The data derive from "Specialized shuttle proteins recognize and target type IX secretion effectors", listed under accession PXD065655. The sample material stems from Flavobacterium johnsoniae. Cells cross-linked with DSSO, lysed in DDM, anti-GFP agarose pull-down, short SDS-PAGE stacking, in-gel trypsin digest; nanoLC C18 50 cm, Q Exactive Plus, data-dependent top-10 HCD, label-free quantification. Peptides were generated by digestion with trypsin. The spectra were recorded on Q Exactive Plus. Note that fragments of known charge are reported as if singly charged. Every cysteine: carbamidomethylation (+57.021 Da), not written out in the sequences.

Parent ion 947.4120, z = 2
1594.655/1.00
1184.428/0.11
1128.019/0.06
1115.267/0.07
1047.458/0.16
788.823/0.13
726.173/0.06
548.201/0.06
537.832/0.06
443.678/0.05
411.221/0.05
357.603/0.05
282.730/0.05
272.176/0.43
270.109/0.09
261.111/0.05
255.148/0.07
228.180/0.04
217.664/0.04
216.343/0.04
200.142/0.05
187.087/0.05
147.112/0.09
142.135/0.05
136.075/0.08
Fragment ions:
y1 +K	147.112
y3 +YT	411.221
y8	1047.458
y13	1594.655
y13-H2O++	788.823
a2	272.176
int(PGD)	270.109
int(PGDYD)	548.201
imm Y	136.075
Top candidate: WIPGDYDTQEYDYTK (confidence 0.80)